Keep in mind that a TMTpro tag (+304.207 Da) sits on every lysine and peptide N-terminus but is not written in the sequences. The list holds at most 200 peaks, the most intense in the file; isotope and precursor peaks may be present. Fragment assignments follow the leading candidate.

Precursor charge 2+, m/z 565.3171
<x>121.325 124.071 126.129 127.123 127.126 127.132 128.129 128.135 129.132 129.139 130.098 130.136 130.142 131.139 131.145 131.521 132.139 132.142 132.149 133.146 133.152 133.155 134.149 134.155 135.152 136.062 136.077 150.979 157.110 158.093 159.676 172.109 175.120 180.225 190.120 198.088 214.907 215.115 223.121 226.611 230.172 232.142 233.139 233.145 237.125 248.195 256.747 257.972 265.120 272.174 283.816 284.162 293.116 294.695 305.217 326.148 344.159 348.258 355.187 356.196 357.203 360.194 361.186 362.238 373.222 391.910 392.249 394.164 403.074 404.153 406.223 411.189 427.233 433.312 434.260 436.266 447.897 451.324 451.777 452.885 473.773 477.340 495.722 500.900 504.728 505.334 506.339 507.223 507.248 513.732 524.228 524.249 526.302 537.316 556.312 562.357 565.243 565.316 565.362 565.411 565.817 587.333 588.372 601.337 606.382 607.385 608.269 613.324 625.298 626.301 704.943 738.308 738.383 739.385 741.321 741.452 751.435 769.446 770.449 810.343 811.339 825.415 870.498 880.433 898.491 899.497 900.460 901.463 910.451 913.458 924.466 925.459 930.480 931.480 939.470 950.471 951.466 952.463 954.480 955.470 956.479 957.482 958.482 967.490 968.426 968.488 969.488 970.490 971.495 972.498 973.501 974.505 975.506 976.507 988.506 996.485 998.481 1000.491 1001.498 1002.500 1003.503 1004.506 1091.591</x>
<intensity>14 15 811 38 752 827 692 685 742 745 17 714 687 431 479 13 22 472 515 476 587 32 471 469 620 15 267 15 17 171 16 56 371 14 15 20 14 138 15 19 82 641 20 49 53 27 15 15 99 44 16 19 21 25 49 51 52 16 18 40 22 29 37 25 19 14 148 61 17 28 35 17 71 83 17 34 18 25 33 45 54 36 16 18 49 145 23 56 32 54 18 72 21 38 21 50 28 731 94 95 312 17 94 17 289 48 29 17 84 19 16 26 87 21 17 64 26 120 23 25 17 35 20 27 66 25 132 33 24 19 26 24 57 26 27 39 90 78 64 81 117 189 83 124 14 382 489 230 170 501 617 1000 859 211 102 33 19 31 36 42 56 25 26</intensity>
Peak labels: 126.129 is reporter, 127.123 is reporter, 127.126 is reporter, 127.132 is reporter, 128.129 is reporter, 128.135 is reporter, 129.132 is reporter, 129.139 is reporter, 130.136 is reporter, 130.142 is reporter, 131.139 is reporter, 131.145 is reporter, 132.139 is reporter, 132.142 is reporter, 132.149 is reporter, 133.146 is reporter, 133.152 is reporter, 133.155 is reporter, 134.149 is reporter, 134.155 is reporter, 135.152 is reporter, 136.077 is imm. Y, 157.110 is y1-18, 158.093 is y1-17, 175.120 is y1, 215.115 is y2-17, 232.142 is y2, 233.145 is y2 M+1, 305.217 is tag ion, 344.159 is y3-17, 361.186 is y3, 392.249 is b1, 394.164 is int TYE, 477.340 is a2, 505.334 is b2, 506.339 is b2 M+1, 507.223 is y4-17, 507.248 is int ITYE, 524.249 is y4, 556.312 is precursor-18^2, 565.316 is precursor^2, 565.817 is precursor^2 M+1, 588.372 is b3-18, 606.382 is b3, 607.385 is b3 M+1, 608.269 is y5-17, 625.298 is y5, 626.301 is y5 M+1, 738.383 is y6, 739.385 is y6 M+1, 741.452 is a4, 751.435 is b4-18, 769.446 is b4, 770.449 is b4 M+1, 870.498 is a5, 898.491 is b5, 899.497 is b5 M+1
Likeliest peptide: SITYEGR
Probability: 99%
Precursor error: +8.6 ppm | Share of listed intensity explained: 66% | Bond coverage: 6 of 6 | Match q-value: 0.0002 | Organism: Mus musculus | Residues whose order the peaks leave open: none

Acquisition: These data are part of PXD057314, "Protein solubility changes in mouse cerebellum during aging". The sample originates from Mus musculus. Recorded for this sample: run type: fraction series; material: cerebellum; fraction: 54. The digestion used trypsin. Note that the data were acquired on Orbitrap Exploris 480 with HCD fragmentation.